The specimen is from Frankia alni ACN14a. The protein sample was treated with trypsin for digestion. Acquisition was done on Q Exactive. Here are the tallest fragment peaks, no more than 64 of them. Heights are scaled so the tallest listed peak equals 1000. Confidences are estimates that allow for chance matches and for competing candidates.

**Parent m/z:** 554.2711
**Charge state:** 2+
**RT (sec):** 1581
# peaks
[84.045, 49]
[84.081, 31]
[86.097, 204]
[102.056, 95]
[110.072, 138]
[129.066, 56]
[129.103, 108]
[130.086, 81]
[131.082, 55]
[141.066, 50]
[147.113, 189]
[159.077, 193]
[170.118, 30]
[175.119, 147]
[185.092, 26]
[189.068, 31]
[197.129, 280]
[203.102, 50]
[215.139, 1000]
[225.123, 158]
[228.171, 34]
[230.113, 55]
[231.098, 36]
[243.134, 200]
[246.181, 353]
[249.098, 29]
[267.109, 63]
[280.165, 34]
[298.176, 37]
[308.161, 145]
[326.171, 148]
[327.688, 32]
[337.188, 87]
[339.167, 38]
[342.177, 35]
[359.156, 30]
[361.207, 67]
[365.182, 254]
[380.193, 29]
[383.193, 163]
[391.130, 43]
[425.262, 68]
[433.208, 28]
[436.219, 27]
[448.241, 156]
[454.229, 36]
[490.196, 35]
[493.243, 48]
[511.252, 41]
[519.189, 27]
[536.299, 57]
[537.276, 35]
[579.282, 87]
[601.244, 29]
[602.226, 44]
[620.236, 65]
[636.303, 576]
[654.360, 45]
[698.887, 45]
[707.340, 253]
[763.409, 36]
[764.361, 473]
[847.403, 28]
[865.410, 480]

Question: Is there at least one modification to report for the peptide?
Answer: No modifications to list.

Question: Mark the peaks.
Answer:
- immonium E-H2O, 84.045
- immonium K-NH3, 84.081
- immonium L/I, 86.097
- a1, 102.056
- int GA, 129.066
- y1-H2O, 129.103
- y1-NH3, 130.086
- int TG-CO, 131.082
- int TG-H2O, 141.066
- y1, 147.113
- int TG, 159.077
- int GM, 189.068
- a2, 215.139
- b2-H2O, 225.123
- y2-H2O, 228.171
- int TGA, 230.113
- b2, 243.134
- y2, 246.181
- b3-H2O, 326.171
- y3, 361.207
- b4-H2O, 383.193
- int GMSD, 391.130
- y9++, 433.208
- y4, 448.241
- b5-H2O, 454.229
- b6-H2O, 511.252
- y5, 579.282
- y6, 636.303
- y7, 707.340
- y8, 764.361
- y9-H2O, 847.403
- y9, 865.410

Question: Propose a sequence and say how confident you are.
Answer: ELTGAGMSDVK [0.99]

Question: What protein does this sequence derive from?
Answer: Elongation factor Ts (tsf, Q0RDQ5), residues 14 to 24.

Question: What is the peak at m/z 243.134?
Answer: m/z 243.134 is b2: the first 2 residues (EL), charge 1+.